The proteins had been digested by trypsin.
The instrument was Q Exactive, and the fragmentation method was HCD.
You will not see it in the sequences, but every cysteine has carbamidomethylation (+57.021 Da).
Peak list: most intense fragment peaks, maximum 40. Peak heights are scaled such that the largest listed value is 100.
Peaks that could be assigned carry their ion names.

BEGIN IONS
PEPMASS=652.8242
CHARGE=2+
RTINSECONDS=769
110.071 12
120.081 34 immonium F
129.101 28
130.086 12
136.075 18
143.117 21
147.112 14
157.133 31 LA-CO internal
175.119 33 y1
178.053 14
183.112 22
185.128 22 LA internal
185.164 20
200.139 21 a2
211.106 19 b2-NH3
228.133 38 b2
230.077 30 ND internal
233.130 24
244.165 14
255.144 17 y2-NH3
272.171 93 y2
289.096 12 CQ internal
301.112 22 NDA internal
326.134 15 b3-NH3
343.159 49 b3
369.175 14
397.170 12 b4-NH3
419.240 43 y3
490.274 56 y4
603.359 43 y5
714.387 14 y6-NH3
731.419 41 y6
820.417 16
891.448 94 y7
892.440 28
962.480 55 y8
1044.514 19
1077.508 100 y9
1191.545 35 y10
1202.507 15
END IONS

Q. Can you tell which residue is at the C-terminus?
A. R (arginine).

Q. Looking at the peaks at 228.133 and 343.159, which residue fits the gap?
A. A gap of 115.026 fits aspartate (D), residue mass 115.027.

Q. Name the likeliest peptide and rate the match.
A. INDACQLAFPR - 0.99